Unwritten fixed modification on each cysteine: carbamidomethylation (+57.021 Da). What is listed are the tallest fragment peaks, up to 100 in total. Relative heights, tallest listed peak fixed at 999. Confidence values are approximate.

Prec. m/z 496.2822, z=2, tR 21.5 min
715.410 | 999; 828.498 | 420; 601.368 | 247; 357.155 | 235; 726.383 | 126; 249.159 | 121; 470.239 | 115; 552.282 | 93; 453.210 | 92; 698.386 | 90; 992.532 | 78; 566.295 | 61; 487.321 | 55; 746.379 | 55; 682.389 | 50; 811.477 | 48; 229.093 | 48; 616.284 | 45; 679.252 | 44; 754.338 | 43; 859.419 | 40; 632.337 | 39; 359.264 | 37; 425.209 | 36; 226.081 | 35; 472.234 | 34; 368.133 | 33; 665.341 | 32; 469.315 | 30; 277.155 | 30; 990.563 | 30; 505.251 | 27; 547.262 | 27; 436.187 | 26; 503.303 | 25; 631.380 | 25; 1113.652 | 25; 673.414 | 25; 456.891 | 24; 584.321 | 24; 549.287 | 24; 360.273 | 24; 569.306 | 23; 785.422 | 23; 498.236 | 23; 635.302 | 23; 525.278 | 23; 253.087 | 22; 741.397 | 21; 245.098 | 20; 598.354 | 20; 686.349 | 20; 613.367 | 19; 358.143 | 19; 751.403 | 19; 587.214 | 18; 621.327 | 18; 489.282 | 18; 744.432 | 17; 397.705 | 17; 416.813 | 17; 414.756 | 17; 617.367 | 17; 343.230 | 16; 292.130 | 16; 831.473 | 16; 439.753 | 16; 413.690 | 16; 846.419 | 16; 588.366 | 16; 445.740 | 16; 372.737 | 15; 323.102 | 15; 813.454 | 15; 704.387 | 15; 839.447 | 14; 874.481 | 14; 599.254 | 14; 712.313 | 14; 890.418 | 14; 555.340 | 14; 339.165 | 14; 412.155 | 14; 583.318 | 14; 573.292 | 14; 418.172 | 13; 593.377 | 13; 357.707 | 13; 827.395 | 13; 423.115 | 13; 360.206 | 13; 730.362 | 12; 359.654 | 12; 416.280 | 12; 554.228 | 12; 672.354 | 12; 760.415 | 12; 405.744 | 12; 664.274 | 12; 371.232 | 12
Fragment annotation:
y3 359.264
y4 487.321
y5 601.368
y6 715.410
y7 828.498
y7^2+ 414.756
b2 277.155
b6 746.379
y4-18 469.315
y6-17 698.386
y7-17 811.477
b5-17 616.284
a2 249.159
NN internal 229.093
NNQ internal 357.155
LNNQ internal 470.239
ID: YLNNQIVK
Estimated confidence: 99%
PTMs: none | Elemental formula: C45H74N12O13 | Calculated monoisotopic mass: 990.5498 Da | Mass error: +0.0 ppm | Bonds covered: 6 of 7 | Stretches of unproven order: V7-K8

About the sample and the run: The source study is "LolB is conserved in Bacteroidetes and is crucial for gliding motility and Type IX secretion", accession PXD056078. Sampled organism(s): Flavobacterium johnsoniae. Digestion protease: trypsin. Source instrument: timsTOF Pro.